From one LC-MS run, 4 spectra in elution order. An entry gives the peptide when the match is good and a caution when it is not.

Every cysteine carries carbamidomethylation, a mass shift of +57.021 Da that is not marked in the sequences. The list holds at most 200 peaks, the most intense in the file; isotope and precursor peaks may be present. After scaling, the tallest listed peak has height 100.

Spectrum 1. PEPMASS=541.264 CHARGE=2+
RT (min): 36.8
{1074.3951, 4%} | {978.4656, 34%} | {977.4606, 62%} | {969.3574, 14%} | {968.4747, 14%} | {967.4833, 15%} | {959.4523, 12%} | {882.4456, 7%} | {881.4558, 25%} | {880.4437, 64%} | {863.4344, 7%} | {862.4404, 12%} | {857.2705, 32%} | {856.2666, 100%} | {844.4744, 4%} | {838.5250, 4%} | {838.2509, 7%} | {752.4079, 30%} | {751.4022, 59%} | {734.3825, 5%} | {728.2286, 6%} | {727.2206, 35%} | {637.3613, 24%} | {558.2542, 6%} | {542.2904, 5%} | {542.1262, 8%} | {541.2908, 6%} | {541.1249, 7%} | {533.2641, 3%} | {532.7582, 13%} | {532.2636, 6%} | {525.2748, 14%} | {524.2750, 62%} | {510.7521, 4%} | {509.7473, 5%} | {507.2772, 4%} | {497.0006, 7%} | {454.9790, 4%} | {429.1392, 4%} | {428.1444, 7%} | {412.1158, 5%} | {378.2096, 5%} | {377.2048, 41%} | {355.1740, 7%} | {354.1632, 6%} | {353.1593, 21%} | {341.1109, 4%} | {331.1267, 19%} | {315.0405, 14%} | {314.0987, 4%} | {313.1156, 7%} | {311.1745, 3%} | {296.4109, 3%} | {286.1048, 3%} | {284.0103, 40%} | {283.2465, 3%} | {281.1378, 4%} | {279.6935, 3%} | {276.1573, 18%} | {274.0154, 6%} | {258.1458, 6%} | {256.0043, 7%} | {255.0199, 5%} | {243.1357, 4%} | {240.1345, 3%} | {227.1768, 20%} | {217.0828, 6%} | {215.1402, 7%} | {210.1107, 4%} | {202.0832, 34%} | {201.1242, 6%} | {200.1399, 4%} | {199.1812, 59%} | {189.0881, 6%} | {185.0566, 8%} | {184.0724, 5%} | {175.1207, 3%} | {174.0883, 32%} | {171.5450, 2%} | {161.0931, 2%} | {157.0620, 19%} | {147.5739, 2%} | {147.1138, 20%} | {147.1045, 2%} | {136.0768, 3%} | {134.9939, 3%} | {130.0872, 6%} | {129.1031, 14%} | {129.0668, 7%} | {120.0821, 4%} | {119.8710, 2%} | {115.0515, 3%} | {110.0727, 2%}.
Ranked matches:
1. NSENIFTEK (confidence 99%)
Marked peaks: {"880.4437": "y7", "524.2750": "y4", "751.4022": "y6", "377.2048": "y3", "202.0832": "b2", "174.0883": "a2", "752.4079": "y6 13C", "637.3613": "y5", "147.1138": "y1", "331.1267": "b3", "276.1573": "y2", "967.4833": "y8", "525.2748": "y4 13C", "129.1031": "y1-H2O", "862.4404": "y7-H2O", "185.0566": "b2-NH3", "313.1156": "b3-H2O", "428.1444": "b4-NH3", "217.0828": "int(SE)", "558.2542": "b5", "532.2636": "precursor-H2O^2+", "189.0881": "int(SE-CO)", "258.1458": "y2-H2O", "130.0872": "y1-NH3", "184.0724": "b2-H2O", "734.3825": "y6-NH3", "378.2096": "y3 13C", "314.0987": "b3-NH3", "120.0821": "immonium F"}

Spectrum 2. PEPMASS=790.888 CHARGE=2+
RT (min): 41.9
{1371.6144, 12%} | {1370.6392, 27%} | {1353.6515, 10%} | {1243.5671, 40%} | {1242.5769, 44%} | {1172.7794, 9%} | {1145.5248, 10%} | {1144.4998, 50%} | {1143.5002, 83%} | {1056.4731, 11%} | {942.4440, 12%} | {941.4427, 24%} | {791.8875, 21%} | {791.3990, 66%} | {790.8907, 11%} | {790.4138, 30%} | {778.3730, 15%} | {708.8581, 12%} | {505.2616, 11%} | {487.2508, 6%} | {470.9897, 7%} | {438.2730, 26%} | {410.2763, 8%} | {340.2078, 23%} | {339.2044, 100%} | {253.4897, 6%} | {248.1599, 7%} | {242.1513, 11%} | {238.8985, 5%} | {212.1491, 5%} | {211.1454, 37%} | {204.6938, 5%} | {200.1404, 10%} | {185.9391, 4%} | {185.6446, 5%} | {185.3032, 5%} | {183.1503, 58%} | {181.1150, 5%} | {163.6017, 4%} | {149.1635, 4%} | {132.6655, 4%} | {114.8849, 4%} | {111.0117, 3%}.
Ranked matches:
1. PLQVSDYSWQ(deam)QTK (confidence 60%)
2. PLQVSDYSWQQ(deam)TK (confidence 40%)
Marked peaks for the first candidate: {"339.2044": "b3", "1143.5002": "y9", "183.1503": "a2", "1144.4998": "y9 13C", "1242.5769": "y10", "211.1454": "b2", "1370.6392": "y11", "438.2730": "b4", "941.4427": "y7", "340.2078": "b3 13C", "778.3730": "y6", "942.4440": "y7 13C", "242.1513": "int(LQ)", "505.2616": "y4", "1056.4731": "y8", "790.8907": "precursor^2+", "410.2763": "a4", "248.1599": "y2", "487.2508": "y4-H2O", "212.1491": "b2 13C"}

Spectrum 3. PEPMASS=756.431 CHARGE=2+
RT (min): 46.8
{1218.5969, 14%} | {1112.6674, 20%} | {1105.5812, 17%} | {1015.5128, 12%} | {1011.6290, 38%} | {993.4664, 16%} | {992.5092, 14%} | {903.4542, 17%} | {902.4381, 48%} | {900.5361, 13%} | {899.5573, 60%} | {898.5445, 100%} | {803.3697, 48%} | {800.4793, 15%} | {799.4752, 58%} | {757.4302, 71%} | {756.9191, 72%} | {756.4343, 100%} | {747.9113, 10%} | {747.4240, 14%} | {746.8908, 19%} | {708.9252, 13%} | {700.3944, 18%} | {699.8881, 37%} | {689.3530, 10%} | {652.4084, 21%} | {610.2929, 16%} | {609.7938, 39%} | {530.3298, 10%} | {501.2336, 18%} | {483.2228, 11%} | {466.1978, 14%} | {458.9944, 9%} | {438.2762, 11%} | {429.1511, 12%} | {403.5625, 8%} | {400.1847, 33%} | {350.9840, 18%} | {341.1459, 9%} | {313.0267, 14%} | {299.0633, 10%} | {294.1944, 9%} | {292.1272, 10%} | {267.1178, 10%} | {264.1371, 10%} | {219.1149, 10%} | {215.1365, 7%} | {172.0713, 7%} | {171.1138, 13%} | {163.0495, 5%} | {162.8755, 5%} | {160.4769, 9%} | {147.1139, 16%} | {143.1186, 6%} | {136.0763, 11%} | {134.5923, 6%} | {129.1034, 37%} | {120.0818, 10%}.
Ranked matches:
1. IGNDTIVFTLYKK (confidence 99%)
Marked peaks: {"756.4343": "precursor^2+", "898.5445": "y7", "799.4752": "y6", "1011.6290": "y8", "699.8881": "y12^2+", "129.1034": "y1-H2O", "400.1847": "b4", "652.4084": "y5", "1112.6674": "y9", "501.2336": "b5", "700.3944": "y12^2+ 13C", "147.1139": "y1", "800.4793": "y6 13C", "747.4240": "precursor-H2O^2+", "171.1138": "b2", "136.0763": "immonium Y", "483.2228": "b5-H2O", "438.2762": "y3", "120.0818": "immonium F", "747.9113": "precursor-NH3^2+", "172.0713": "int(GN)", "143.1186": "a2"}

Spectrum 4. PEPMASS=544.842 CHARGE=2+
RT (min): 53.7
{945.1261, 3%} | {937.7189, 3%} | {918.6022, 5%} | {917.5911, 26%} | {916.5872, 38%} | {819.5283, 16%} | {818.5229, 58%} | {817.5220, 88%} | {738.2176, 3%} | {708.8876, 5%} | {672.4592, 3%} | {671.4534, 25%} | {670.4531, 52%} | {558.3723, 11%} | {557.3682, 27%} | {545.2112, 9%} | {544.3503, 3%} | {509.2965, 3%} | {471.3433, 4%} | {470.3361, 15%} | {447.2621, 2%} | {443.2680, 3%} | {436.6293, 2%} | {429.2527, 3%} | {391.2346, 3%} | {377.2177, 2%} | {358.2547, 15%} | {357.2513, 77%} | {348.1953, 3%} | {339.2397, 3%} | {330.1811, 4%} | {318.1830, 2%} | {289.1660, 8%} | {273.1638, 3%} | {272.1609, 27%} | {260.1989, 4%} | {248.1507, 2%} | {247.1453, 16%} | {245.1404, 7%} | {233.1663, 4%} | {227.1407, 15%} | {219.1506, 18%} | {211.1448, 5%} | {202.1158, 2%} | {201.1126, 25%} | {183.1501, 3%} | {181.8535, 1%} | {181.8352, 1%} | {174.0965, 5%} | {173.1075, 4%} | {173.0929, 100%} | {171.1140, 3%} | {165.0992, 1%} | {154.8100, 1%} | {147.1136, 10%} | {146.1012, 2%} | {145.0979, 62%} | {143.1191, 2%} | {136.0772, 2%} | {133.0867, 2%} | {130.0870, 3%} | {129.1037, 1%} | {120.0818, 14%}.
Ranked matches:
1. TAVFLSLPLK (confidence 99%)
Marked peaks: {"173.0929": "b2", "817.5220": "y7", "357.2513": "y3", "145.0979": "a2", "818.5229": "y7 13C", "670.4531": "y6", "916.5872": "y8", "557.3682": "y5", "272.1609": "b3", "917.5911": "y8 13C", "671.4534": "y6 13C", "219.1506": "int(VF-CO)", "247.1453": "int(VF)", "819.5283": "y7 13C2", "470.3361": "y4", "358.2547": "y3 13C", "120.0818": "immonium F", "558.3723": "y5 13C", "147.1136": "y1", "918.6022": "y8 13C2", "174.0965": "b2 13C", "211.1448": "int(LP)", "260.1989": "y2", "330.1811": "int(FLS-H2O)", "471.3433": "y4 13C", "130.0870": "y1-NH3", "672.4592": "y6 13C2", "171.1140": "int(AV)", "183.1501": "int(LP-CO)", "348.1953": "int(FLS)", "273.1638": "b3 13C", "339.2397": "y3-H2O", "318.1830": "int(AVF)", "447.2621": "int(VFLS)", "248.1507": "int(VF) 13C", "146.1012": "a2 13C", "143.1191": "int(AV-CO)", "129.1037": "y1-H2O"}

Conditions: The sample was prepared from Homo sapiens. The protein sample was treated with trypsin for digestion. Method used for fragmentation: HCD.